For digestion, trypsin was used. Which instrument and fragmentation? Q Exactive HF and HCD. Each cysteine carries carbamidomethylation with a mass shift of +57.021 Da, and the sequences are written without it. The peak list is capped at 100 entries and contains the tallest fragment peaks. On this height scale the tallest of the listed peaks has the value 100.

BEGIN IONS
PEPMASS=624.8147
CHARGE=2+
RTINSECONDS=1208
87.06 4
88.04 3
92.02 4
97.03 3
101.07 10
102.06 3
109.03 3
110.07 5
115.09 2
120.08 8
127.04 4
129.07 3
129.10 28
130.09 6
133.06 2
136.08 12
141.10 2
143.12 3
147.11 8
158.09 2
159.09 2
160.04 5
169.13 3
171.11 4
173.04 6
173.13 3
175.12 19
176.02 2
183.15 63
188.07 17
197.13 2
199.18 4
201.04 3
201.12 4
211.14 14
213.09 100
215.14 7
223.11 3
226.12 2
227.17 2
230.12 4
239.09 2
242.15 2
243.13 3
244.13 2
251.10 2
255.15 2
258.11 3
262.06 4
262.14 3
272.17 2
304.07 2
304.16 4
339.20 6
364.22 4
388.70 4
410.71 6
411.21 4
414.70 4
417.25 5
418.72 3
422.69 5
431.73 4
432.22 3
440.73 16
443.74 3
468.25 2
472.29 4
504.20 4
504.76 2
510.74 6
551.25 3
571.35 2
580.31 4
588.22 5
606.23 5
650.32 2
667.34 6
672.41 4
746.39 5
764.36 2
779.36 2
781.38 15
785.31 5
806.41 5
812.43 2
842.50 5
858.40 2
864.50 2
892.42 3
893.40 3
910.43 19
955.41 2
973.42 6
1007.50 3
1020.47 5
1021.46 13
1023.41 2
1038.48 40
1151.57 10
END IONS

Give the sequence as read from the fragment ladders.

The precursor at m/z 624.8147 with charge 2+ has a neutral mass of 1247.615 Da.

y ladder from the C-terminus, baseline water + proton = 19.018:
y1 175.12: +156.10 = R
y2 304.16: +129.04 = E
y3 417.25: +113.09 = L/I
y4 580.31: +163.06 = Y
y5 667.34: +87.03 = S
y6 781.38: +114.04 = N
y7 910.43: +129.05 = E
y8 1038.48: +128.05 = Q
y9 1151.57: +113.09 = L/I
Final y -> MH+: 97.05 = P

b ions read from the N-terminal end; the starting point is a proton (1.007):
b2 211.14: +210.13 = a gap consistent with L/I + P
b3 339.20: +128.06 = Q
b4 468.25: +129.05 = E

PIQENSYLER is the matched peptide, and its calculated mass is 1247.615 Da. Telling L from I takes more than these masses.

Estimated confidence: high, 99%
Interpreted peaks:
- imm N, 87.06
- imm Q, 101.07
- imm E, 102.06
- imm Y, 136.08
- y1-NH3, 158.09
- y1, 175.12
- a2, 183.15
- b2, 211.14
- y2, 304.16
- b3, 339.20
- y3, 417.25
- b4, 468.25
- y8-H2O^2+, 510.74
- y4, 580.31
- y5-NH3, 650.32
- y5, 667.34
- y6-NH3, 764.36
- y6, 781.38
- y7-H2O, 892.42
- y7-NH3, 893.40
- y7, 910.43
- y8-H2O, 1020.47
- y8-NH3, 1021.46
- y8, 1038.48
- y9, 1151.57